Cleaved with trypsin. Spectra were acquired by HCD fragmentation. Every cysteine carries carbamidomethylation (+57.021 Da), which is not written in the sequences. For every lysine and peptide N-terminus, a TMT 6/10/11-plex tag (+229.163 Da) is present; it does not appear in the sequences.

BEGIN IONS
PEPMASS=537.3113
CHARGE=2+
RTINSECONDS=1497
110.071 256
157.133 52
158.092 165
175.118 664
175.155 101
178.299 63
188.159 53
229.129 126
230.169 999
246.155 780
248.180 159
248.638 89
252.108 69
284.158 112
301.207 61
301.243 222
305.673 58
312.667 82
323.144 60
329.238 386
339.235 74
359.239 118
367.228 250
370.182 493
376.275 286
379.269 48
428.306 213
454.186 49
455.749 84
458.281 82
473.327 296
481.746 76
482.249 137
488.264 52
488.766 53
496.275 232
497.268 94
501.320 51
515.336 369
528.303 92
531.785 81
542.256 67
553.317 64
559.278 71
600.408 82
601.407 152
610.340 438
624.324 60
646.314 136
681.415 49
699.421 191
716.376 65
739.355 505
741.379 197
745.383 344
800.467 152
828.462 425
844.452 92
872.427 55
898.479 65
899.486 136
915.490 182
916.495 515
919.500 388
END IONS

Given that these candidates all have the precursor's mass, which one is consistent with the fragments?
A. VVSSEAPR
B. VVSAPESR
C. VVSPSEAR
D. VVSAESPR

C: VVSPSEAR.

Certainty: 98%
Fragment matches:
* 175.118 = y1
* 246.155 = y2
* 559.278 = y5
* 646.314 = y6
* 745.383 = y7
* 329.238 = b1
* 428.306 = b2
* 515.336 = b3
* 699.421 = b5
* 828.462 = b6
* 158.092 = y1-NH3
* 229.129 = y2-NH3
* 542.256 = y5-NH3
* 681.415 = b5-H2O
* 301.243 = a1
* 800.467 = a6
* 528.303 = prec-H2O^2
* 284.158 = int(VSP)
* 230.169 = intact tag